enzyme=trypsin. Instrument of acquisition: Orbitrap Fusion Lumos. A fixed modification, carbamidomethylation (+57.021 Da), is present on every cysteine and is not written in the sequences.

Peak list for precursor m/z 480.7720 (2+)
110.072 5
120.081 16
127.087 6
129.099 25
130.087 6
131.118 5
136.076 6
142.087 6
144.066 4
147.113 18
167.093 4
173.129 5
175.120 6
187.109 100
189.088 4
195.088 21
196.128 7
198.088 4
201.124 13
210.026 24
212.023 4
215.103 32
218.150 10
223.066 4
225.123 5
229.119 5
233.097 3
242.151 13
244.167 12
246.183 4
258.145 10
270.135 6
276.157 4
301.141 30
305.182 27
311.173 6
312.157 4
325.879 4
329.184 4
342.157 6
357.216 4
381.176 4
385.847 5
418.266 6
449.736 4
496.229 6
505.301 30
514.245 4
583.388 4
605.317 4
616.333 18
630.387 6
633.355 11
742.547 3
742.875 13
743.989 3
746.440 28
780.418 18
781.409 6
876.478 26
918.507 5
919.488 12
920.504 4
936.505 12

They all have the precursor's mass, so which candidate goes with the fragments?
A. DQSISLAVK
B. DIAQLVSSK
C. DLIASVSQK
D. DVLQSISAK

D - DVLQSISAK. Count the b and y ions that match: 2 for A, 2 for B, 2 for C and 8 for D.

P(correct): 0.99
Interpreted peaks: 147.11 = y1, 218.15 = y2, 305.18 = y3, 418.27 = y4, 505.30 = y5, 633.36 = y6, 746.44 = y7, 215.10 = b2, 130.09 = y1-NH3, 201.12 = y2-NH3, 616.33 = y6-NH3, 187.11 = a2, 242.15 = internal LQ, 311.17 = internal LQS-H2O, 329.18 = internal LQS